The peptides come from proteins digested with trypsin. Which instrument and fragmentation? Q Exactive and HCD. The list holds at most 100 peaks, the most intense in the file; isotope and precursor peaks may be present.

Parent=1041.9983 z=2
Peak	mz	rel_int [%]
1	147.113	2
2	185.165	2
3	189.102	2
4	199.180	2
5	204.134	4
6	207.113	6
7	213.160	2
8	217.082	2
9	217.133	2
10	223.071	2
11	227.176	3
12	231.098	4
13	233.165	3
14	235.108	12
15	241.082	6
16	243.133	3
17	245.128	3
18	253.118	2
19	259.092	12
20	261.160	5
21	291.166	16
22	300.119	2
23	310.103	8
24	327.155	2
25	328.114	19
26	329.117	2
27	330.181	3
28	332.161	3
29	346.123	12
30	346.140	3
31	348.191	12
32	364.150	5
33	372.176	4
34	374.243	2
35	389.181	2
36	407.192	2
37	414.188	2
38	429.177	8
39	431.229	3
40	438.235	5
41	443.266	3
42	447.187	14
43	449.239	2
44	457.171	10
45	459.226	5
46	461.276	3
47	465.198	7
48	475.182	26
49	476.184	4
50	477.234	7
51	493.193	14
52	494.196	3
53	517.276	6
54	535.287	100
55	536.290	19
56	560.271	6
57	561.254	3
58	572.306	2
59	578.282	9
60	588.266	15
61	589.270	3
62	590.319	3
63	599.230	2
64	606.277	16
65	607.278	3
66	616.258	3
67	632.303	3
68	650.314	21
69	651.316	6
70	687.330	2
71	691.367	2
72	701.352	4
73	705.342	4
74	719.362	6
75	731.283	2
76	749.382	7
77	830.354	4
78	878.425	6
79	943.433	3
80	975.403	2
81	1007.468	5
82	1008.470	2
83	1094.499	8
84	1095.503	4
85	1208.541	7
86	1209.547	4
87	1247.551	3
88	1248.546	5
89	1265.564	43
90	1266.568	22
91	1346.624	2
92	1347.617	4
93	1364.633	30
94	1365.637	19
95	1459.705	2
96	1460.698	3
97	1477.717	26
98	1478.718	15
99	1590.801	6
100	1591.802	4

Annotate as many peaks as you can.
147.11	y1
204.13	y2
291.17	y3
438.24	y4
535.29	y5
650.31	y6
749.38	y7
878.43	y8
1007.47	y9
1094.50	y10
1208.54	y11
1265.56	y12
1364.63	y13
1477.72	y14
1590.80	y15
259.09	b2
346.12	b3
493.19	b4
606.28	b5
719.36	b6
517.28	y5-H2O
632.30	y6-H2O
1247.55	y12-H2O
1248.55	y12-NH3
1346.62	y13-H2O
1347.62	y13-NH3
1459.71	y14-H2O
1460.70	y14-NH3
241.08	b2-H2O
328.11	b3-H2O
475.18	b4-H2O
588.27	b5-H2O
701.35	b6-H2O
231.10	a2
465.20	a4
578.28	a5
691.37	a6
185.17	internal IV-CO
199.18	internal II-CO
207.11	internal SF-CO
213.16	internal IV
217.08	internal ES
217.13	internal PF-CO
227.18	internal II
233.17	internal FI-CO
235.11	internal SF
245.13	internal PF
261.16	internal FI
330.18	internal SFI-H2O
332.16	internal PFS
346.14	internal ESF-H2O
348.19	internal SFI
364.15	internal ESF
374.24	internal FII
389.18	internal PFSG
447.19	internal DPFS
459.23	internal VDPF
461.28	internal SFII
477.23	internal ESFI
329.12	b3-H2O M+1
476.18	b4-H2O M+1
494.20	b4 M+1
536.29	y5 M+1
589.27	b5-H2O M+1
607.28	b5 M+1
651.32	y6 M+1
1008.47	y9 M+1
1095.50	y10 M+1
1209.55	y11 M+1
1266.57	y12 M+1
1365.64	y13 M+1
1478.72	y14 M+1
1591.80	y15 M+1

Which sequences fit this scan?
#1 EESFIIVGNSEEVDPFSGK, 99%

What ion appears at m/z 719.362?
The peak at m/z 719.362 comes from b6, that is, the first 6 residues (EESFII), charge 1+.

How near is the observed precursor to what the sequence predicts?
The error is +1.3 ppm relative to the theoretical m/z of 1041.9969.

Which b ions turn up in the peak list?
b2, b3, b4, b5 and b6.